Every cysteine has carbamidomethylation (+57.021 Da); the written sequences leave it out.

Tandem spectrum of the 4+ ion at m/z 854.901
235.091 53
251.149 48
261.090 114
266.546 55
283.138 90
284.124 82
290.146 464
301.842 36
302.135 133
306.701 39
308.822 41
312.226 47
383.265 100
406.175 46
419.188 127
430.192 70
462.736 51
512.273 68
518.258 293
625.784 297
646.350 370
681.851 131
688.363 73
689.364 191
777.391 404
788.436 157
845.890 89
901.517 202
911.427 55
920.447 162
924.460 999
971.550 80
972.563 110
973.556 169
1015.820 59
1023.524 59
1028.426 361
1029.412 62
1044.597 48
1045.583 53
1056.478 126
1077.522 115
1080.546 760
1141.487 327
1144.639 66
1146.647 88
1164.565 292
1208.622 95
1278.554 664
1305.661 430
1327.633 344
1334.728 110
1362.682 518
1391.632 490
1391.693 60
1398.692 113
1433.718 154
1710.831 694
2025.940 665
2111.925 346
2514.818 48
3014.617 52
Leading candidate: VDSAGVCHSDLHLWEGGYAGPQGVFMKVEDR, probability 99%
Bond coverage: 20 of 30 | Species: Nitrososphaera viennensis | Observed mass: 3415.575 Da | Stretches of unproven order: V1-S3, A4-G5, V6-D10, G16-Y18, D30-R31
Matched peaks:
235.091 53 ?
251.149 48 internal LH
261.090 114 ?
266.546 55 ?
283.138 90 internal GPQ
284.124 82 b3-H2O
290.146 464 y2
301.842 36 ?
302.135 133 b3
306.701 39 ?
308.822 41 y7 3+
312.226 47 ?
383.265 100 ?
406.175 46 ?
419.188 127 y3
430.192 70 b5
462.736 51 y7 2+
512.273 68 y8 2+
518.258 293 y4
625.784 297 ?
646.350 370 y5
681.851 131 y12 2+
688.363 73 ?
689.364 191 ?
777.391 404 y6
788.436 157 ?
845.890 89 ?
901.517 202 ?
911.427 55 y17-H2O 2+
920.447 162 y17 2+
924.460 999 y7
971.550 80 ?
972.563 110 ?
973.556 169 ?
1015.820 59 ?
1023.524 59 y8
1028.426 361 b10
1029.412 62 ?
1044.597 48 ?
1045.583 53 ?
1056.478 126 b20 2+
1077.522 115 ?
1080.546 760 y9
1141.487 327 b11
1144.639 66 ?
1146.647 88 ?
1164.565 292 ?
1208.622 95 y10
1278.554 664 b12
1305.661 430 y11
1327.633 344 ?
1334.728 110 ?
1362.682 518 y12
1391.632 490 b13
1391.693 60 ?
1398.692 113 ?
1433.718 154 y13
1710.831 694 y16
2025.940 665 y18
2111.925 346 b20
2514.818 48 ?
3014.617 52 ?

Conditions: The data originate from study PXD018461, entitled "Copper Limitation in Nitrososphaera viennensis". Sample organism: Nitrososphaera viennensis EN76. Recorded for this sample: strain: EN76; material: cells; treatment: copper limitation (TETA chelator); time: 13 days; extract: TRIzol protein extract. Enzymatic digestion was performed using trypsin. Instrument of acquisition: Q Exactive Plus. The software merged each recognised isotope cluster into one peak at charge 1.